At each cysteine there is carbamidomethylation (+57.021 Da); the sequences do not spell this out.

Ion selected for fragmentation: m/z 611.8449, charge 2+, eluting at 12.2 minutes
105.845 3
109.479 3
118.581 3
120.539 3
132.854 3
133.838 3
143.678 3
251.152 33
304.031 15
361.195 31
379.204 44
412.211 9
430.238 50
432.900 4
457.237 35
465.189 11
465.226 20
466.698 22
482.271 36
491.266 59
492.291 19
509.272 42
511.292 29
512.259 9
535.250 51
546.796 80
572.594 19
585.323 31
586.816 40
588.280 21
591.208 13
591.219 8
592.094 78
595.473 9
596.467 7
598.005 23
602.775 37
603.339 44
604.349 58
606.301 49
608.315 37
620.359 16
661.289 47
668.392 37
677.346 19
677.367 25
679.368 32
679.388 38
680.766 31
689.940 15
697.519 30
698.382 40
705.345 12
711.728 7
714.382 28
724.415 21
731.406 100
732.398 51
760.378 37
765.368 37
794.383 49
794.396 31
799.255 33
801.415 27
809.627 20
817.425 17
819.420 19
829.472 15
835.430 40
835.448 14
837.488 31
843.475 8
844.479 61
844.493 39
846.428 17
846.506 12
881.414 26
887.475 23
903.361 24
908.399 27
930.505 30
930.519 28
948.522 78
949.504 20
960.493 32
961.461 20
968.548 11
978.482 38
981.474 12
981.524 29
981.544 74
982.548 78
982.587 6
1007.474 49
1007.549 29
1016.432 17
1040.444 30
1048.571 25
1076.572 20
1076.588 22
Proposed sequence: LQHLQGSALQK (confident)
Modified residues: none
Formula: C53H91N17O16
Calculated monoisotopic mass: 1221.6830 Da
Explained intensity: 27%
Bonds covered: 8 of 10
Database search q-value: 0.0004
Protein match: Coiled-coil domain-containing protein 22 (CCDC22, O60826)
Protein's organism: Homo sapiens
Neutral mass: 1221.675 Da
Labelled peaks: 731.406 = y7+ | 546.796 = y10-NH3++ | 948.522 = b9+ | 982.548 = y9+ iso1 | 981.544 = y9+ | 379.204 = b3+ | 603.339 = y6+ | 844.493 = y8+ | 482.271 = y9-H2O++ | 361.195 = b3-H2O+ | 930.519 = b9-H2O+ | 714.382 = y7-NH3+ | 677.367 = b6+ | 1076.588 = b10+ | 492.291 = b4+ | 817.425 = b8-H2O+ | 620.359 = b5+ | 835.448 = b8+

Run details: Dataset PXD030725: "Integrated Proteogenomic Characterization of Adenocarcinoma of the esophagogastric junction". The sample was prepared from Homo sapiens. Digestion protease: trypsin. The measurements were made on autoflex.